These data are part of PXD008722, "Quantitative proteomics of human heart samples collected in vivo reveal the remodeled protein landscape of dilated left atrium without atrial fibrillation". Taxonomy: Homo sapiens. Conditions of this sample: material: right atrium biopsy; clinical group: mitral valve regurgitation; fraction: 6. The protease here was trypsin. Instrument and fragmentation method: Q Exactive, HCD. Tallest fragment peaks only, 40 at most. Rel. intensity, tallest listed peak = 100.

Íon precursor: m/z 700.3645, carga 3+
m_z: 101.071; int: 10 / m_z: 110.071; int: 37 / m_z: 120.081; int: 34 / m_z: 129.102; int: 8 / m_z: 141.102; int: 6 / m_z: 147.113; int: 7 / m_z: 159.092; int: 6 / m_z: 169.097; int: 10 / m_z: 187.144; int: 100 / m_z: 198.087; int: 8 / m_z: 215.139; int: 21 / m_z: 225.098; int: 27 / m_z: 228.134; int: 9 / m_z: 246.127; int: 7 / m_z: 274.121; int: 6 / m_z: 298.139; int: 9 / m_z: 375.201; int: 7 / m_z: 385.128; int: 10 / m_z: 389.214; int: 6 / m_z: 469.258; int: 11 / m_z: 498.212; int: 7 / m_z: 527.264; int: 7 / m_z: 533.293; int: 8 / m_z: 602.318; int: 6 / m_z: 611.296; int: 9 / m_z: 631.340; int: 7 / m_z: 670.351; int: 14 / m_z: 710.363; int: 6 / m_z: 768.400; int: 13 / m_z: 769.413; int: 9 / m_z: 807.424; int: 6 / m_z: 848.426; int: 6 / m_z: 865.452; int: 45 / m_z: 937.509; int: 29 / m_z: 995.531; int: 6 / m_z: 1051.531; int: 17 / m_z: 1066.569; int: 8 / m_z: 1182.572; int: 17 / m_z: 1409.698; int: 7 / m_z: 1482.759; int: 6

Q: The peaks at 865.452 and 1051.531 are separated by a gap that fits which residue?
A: A difference of 186.079 is observed; it matches tryptophan (W), residue mass 186.079.

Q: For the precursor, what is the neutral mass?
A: 2098.072 Da = 3 × (m/z − 1.00728).

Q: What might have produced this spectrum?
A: TLGSAFLNIMWPHEIANGK, 99%

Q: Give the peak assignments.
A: 110.071 (imm(H)) | 120.081 (imm(F)) | 129.102 (y1-H2O) | 147.113 (y1) | 159.092 (imm(W)) | 187.144 (a2) | 215.139 (b2) | 228.134 (int LN) | 375.201 (int FLN) | 389.214 (y4) | 631.340 (y6) | 768.400 (y7) | 848.426 (y8-NH3) | 865.452 (y8) | 1051.531 (y9) | 1182.572 (y10) | 1409.698 (y12)

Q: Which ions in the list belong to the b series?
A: b2.